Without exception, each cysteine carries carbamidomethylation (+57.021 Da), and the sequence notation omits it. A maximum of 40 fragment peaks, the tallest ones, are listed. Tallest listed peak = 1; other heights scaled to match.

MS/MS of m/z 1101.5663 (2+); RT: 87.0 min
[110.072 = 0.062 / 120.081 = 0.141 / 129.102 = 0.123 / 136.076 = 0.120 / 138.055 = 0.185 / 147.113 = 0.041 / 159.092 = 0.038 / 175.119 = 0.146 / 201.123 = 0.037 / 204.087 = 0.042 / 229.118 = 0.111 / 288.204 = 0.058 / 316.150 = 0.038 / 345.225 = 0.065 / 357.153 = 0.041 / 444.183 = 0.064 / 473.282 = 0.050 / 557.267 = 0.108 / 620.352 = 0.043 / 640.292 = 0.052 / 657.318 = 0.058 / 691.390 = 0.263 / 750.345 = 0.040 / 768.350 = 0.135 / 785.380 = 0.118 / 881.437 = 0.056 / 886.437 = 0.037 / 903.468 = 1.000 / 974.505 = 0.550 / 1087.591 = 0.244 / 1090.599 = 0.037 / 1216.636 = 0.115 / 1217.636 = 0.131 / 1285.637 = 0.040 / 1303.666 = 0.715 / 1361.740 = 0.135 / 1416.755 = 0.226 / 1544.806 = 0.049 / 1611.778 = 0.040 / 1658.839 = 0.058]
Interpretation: IDLSNNQISELAPDAFQGLR as its M+1 isotope - highly likely, 90%
Monoisotopic mass: 2200.1124 Da
Matched intensity: 82%
Measured neutral mass: 2201.118 Da (M+1 peak)
Stretches of unproven order: I1-D2, L3-N5, P13-D14
Marked peaks: y(8) at 903.468, y(12) at 1303.666, y(9) at 974.505, y(6) at 691.390, y(10) at 1087.591, y(13) at 1416.755, y(1) at 175.119, immonium F at 120.081, b(7)-NH3 at 768.350, y(11) 13C at 1217.636, b(7) at 785.380, y(11) at 1216.636, b(2) at 229.118, y(3) at 345.225, int SNNQ at 444.183, y(2) at 288.204, b(6) at 657.318, y(15) at 1658.839, b(8)-NH3 at 881.437, b(6)-NH3 at 640.292, y(4) at 473.282, y(14) at 1544.806, y(5) at 620.352, int NNQ at 357.153, int DLS at 316.150, a(2) at 201.123, y(8)-NH3 at 886.437

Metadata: Sample organism: Homo sapiens. Recorded for this sample: material: kidney tissue; method: LC-MS/MS, Q Exactive HF. Digested with trypsin. Precursors were fragmented using HCD.